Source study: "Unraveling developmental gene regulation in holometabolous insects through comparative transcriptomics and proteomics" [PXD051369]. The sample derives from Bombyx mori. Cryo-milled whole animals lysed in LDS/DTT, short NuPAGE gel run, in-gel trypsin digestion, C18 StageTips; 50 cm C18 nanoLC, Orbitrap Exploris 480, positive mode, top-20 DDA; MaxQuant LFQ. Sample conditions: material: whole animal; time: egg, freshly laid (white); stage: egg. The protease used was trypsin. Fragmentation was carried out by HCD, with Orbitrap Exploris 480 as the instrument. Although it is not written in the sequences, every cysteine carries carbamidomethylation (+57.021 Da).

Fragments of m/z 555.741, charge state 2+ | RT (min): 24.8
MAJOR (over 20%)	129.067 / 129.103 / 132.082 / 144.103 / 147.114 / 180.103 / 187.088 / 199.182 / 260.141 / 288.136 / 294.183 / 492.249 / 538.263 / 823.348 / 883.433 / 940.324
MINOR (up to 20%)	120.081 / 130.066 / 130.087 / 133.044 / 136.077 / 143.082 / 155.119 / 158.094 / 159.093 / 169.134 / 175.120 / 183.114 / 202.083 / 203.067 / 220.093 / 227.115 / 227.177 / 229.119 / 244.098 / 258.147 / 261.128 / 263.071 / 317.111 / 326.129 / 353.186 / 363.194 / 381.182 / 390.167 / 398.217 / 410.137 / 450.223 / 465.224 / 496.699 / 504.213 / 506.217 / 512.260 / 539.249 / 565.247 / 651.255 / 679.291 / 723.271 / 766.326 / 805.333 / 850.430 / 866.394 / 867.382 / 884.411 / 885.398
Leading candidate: TWGSNDSSEK, probability 99%
Elemental formula: C45H67N13O20 | Calculated monoisotopic mass: 1109.4625 Da | Backbone bonds with an ion: 7 of 9 | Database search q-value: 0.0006 | Neutral mass: 1109.467 Da
Fragment assignments:
mz,ion
823.348,y8+
260.141,a2+
129.103,y1-H2O+
147.114,y1+
288.136,b2+
450.223,y4+
159.093,imm(W)
130.087,y1-NH3+
805.333,y8-H2O+
766.326,y7+
363.194,y3+
679.291,y6+
565.247,y5+
258.147,y2-H2O+
317.111,int SND